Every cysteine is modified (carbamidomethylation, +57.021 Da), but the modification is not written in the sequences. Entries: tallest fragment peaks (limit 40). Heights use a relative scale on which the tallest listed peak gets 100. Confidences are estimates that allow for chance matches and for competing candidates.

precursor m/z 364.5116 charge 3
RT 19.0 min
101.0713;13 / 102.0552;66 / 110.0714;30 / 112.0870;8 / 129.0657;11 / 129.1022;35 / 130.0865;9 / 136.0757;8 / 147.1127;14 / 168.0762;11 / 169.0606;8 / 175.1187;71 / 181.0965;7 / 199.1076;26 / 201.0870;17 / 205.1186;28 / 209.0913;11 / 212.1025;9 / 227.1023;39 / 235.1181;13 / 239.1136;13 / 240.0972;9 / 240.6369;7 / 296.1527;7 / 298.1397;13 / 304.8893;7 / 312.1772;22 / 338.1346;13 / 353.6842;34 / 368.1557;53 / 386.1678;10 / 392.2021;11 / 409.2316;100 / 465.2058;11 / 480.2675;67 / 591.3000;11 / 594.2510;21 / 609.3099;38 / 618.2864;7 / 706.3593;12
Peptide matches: {"QGAEPEAPHR": "99%"}
Chemical formula: C45H70N16O16; Monoisotopic mass: 1090.5156 Da; Precursor error: -2.4 ppm; Share of listed intensity explained: 88%; Backbone bonds with an ion: 6 of 9; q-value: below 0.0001; Observed mass: 1090.513 Da
Interpreted peaks:
409.2316,y3
175.1187,y1
480.2675,y4
102.0552,imm(E)
368.1557,b4-H2O
227.1023,internal EP
609.3099,y5
353.6842,y6++
110.0714,imm(H)
205.1186,y3++
199.1076,internal EP-CO
312.1772,y2
594.2510,b6-H2O
201.0870,internal AE
298.1397,internal AEP
235.1181,internal PH
101.0713,a1
239.1136,b3-H2O
706.3593,y6
209.0913,internal EP-H2O
129.0657,internal GA
168.0762,b2-H2O
465.2058,b5-H2O
591.3000,y5-H2O
392.2021,y3-NH3
386.1678,b4
240.0972,b3-NH3
169.0606,b2-NH3
112.0870,imm(R-NH3)
296.1527,y5-H2O++
240.6369,y4++

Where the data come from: Organism of origin: Homo sapiens. The digest was prepared with trypsin. Data were collected with HCD fragmentation on Q Exactive Plus.